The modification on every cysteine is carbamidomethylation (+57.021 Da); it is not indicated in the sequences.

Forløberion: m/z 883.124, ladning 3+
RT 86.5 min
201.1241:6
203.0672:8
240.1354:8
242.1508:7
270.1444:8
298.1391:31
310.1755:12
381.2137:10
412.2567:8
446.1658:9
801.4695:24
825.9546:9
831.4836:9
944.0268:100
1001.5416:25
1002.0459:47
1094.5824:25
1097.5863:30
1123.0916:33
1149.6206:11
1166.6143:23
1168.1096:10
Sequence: DSLSGWDPETLALLLREELQAYK, fairly confident
Modifications: none; Molecular formula: C119H187N29O39; Calculated mass: 2646.3541 Da; Protein's organism: Homo sapiens; Residues the ladder does not order: D1-S2, P8-L14, L15-Q20, Y22-K23
Annotation: {"y_16++": 944.0268, "y_17++ iso1": 1002.0459, "y_19++": 1123.0916, "b_3-H2O+": 298.1391, "y_18++": 1094.5824, "y_17++": 1001.5416, "y_20++": 1166.6143, "y_2+": 310.1755, "y_9+": 1149.6206, "y_3+": 381.2137, "internal SGWD": 446.1658, "b_2+": 203.0672, "internal LQ": 242.1508, "internal SL": 201.1241}

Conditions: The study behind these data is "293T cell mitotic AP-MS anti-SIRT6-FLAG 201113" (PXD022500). Taxonomy: Homo sapiens. Conditions of this sample: strain: HEK293T; material: cells; treatment: paclitaxel (mitotic arrest); time: mitosis; medium: DMEM with 10% fetal bovine serum; extract: anti-FLAG immunoprecipitation, in-gel digest. Enzyme used for proteolysis: trypsin. Precursors were fragmented using HCD; instrument: Q Exactive HF.